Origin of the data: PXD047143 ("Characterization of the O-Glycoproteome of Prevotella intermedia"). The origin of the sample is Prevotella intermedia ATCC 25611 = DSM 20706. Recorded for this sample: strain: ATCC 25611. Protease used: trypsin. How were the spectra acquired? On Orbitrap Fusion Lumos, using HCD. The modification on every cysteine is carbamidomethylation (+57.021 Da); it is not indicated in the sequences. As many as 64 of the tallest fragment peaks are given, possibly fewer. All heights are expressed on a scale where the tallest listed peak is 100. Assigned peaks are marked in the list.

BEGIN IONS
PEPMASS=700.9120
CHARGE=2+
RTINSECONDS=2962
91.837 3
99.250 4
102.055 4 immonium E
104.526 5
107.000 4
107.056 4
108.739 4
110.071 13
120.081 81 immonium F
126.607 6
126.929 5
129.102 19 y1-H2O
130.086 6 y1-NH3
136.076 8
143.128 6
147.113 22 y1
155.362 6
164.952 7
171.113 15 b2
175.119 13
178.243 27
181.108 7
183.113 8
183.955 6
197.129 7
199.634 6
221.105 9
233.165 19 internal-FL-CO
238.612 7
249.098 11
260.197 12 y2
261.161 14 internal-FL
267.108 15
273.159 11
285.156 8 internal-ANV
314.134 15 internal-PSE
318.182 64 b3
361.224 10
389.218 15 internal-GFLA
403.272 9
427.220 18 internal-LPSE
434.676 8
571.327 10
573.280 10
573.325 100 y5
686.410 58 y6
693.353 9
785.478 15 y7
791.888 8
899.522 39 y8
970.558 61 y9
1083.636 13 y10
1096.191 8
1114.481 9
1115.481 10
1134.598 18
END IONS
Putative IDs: {"LGFLANVLPSEIK": "99%"}
PTMs: none
Chemical formula: C66H109N15O18
Monoisotopic mass: 1399.8075 Da
Error: +1.4 ppm
Share of listed intensity explained: 66%
Bonds covered: 9 of 12
Protein match: NAD kinase (nadK, A0A0H5AZH2)
Neutral mass: 1399.809 Da
Residues whose order the peaks leave open: L1-G2, P9-E11